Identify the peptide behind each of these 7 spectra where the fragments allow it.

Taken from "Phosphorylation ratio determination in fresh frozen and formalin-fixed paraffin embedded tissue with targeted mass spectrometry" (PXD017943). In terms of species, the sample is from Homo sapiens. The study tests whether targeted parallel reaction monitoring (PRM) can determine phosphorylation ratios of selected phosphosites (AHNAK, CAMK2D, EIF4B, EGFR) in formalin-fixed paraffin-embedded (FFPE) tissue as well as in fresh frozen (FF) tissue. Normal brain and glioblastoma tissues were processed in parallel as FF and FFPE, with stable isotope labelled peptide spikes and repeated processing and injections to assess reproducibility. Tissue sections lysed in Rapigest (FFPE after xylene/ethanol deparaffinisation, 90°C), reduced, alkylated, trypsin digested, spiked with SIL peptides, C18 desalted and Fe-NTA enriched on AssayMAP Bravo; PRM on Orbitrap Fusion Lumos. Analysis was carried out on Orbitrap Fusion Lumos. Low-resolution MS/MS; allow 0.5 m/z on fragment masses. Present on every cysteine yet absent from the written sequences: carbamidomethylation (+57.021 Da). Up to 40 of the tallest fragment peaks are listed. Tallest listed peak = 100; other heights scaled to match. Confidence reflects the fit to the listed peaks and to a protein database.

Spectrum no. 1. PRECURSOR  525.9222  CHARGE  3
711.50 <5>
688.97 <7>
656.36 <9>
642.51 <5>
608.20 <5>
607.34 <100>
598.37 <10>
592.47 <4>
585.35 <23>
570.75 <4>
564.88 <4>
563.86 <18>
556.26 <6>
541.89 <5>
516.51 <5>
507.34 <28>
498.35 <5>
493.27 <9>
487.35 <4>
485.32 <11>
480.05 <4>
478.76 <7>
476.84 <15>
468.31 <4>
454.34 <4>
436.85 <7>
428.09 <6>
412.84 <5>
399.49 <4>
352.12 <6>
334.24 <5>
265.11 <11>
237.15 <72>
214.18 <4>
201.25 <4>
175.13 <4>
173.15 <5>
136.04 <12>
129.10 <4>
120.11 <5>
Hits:
- TYSLGSALRPSTS[Phospho]R | fair, 65%
- TYSLGSALRPST[Phospho]SR | speculative, 30%
The site of the modification is ambiguous.
Source protein: Vimentin (VIM, P08670)
Taxon: Homo sapiens
Fragment matches (top candidate): immonium Y at 136.04, y(3)-98(2+) at 173.15, y(1) at 175.13, a(2) at 237.15, b(2) at 265.11, b(3) at 352.12, y(9)-98(2+) at 478.76, precursor-98(3+) at 493.27, y(10)-98(2+) at 507.34, y(10)(2+) at 556.26, y(11)-98(2+) at 563.86, y(12)-98(2+) at 607.34, y(12)(2+) at 656.36, y(13)-98(2+) at 688.97

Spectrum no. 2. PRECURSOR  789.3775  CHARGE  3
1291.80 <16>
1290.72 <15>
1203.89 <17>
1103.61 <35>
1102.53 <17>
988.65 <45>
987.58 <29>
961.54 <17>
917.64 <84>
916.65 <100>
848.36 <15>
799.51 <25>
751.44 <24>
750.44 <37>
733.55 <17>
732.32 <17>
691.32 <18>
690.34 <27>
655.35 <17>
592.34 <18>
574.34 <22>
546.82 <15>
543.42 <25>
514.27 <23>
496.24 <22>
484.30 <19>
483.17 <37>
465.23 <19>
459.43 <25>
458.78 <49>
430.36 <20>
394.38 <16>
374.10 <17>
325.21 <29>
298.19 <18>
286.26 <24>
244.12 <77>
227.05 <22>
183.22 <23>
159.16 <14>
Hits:
- SAPS[Phospho]SAPSTPLSTDAPEFLSVPK | speculative, 30%
- SAPSS[Phospho]APSTPLSTDAPEFLSVPK | speculative, 30%
- SAPSSAPST[Phospho]PLSTDAPEFLSVPK | speculative, 25%
- SAPSSAPS[Phospho]TPLSTDAPEFLSVPK | speculative, 10%
The site of the modification is ambiguous.
Source protein: Cytoplasmic phosphatidylinositol transfer protein 1 (PITPNC1, Q9UKF7)
Taxon: Homo sapiens
Fragment matches (top candidate): b(2) at 159.16, y(2) at 244.12, b(4)-98 or y(3)-18 at 325.21, y(4) at 430.36, y(8)(2+) at 458.78, b(6)-98 at 483.17, y(5) at 543.42, y(6) or b(14)(2+) at 690.34, y(14)(2+) at 750.44, b(9)-18 at 848.36, y(8) at 916.65, y(9) at 987.58, y(10) at 1102.53, y(11) at 1203.89, y(12) at 1290.72

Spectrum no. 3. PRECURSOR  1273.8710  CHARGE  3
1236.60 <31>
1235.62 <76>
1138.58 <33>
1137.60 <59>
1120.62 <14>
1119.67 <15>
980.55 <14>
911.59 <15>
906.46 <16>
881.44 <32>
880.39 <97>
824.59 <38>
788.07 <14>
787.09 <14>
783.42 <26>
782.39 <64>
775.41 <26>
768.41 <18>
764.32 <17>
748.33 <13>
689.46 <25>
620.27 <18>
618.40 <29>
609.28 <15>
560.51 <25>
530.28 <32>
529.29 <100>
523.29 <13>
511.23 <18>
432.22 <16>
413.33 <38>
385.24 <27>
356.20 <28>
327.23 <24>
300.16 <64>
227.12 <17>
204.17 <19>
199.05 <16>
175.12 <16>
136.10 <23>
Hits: not identified

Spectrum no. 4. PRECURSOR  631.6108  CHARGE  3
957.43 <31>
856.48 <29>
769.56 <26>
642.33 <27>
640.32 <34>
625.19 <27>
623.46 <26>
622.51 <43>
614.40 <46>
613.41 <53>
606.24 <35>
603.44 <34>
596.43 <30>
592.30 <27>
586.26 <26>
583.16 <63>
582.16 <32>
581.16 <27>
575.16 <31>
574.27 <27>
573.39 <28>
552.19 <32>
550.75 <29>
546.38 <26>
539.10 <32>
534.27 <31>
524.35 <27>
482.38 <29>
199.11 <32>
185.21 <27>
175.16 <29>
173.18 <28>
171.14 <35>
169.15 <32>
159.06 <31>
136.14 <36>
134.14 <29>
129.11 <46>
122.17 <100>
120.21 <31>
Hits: unknown

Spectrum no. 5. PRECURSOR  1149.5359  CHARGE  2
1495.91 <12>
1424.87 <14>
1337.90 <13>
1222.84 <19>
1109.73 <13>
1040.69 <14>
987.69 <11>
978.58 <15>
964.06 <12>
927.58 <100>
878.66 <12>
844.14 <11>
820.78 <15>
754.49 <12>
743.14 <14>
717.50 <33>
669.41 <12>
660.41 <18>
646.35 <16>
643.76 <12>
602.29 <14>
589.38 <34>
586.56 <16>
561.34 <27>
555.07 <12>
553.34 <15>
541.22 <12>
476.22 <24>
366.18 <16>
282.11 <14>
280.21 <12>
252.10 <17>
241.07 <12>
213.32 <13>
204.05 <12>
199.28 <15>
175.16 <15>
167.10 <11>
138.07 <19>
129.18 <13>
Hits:
- EPT[Phospho]PSIASDIS[Phospho]LPIATQELR | fair, 80%
- EPTPS[Phospho]IASDIS[Phospho]LPIATQELR | speculative, 15%
The site of the modification is ambiguous.
Source protein: Extended synaptotagmin-2 (ESYT2, A0FGR8)
Taxon: Homo sapiens
Fragment matches (top candidate): y(1) at 175.16, a(2) at 199.28, y(5) at 646.35, y(12)-98(2+) at 669.41, y(6) at 717.50, y(8) at 927.58, b(9) at 978.58, y(18)-98(2+) at 987.69, y(9) at 1040.69, y(10)-98 at 1109.73, y(11)-98 at 1222.84, y(12)-98 at 1337.90, y(13)-98 at 1424.87, y(14)-98 at 1495.91

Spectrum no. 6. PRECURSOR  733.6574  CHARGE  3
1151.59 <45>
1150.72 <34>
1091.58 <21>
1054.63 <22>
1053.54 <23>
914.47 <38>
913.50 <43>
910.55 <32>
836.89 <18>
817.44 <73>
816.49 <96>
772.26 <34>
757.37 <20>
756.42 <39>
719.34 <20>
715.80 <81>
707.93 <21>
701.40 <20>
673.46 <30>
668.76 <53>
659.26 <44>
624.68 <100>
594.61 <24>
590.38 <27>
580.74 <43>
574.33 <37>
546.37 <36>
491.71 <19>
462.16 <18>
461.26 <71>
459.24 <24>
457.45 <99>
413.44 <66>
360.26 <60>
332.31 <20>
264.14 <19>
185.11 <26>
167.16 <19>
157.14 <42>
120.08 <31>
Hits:
- SPFEIIS[Phospho]PPAS[Phospho]PPEMVGQR | firm, 99%
Chemical formula: C91H145N23O34P2S
Source protein: Microtubule-associated protein 1A (MAP1A, P78559)
Taxon: Homo sapiens
Fragment matches: immonium F at 120.08, a(2) or y(1)-18 at 157.14, b(2)-18 at 167.16, b(2) at 185.11, b(3) at 332.31, y(3) at 360.26, y(8)(2+) at 457.45, y(4) at 459.24, b(4) at 461.26, b(4) M+1 at 462.16, y(9)-98(2+) at 491.71, b(5) at 574.33, y(5) at 590.38, y(12)(2+) at 673.46, y(13)-98(2+) at 707.93, y(6) at 719.34, b(7)-98 or b(14)-98(2+) at 756.42, y(7) at 816.49, y(8) at 913.50, y(10)-98 at 1053.54, a(10) at 1091.58, y(10) at 1151.59

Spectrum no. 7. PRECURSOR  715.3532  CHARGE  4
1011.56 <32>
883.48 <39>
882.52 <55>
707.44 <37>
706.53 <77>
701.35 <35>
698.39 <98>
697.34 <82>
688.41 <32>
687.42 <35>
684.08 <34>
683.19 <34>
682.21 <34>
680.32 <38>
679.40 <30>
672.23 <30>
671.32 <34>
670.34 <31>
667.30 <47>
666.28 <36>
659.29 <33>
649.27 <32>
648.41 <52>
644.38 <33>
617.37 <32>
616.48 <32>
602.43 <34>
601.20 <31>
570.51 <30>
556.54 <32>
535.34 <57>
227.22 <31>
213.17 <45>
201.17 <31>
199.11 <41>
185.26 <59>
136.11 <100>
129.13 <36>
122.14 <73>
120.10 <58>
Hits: no confident match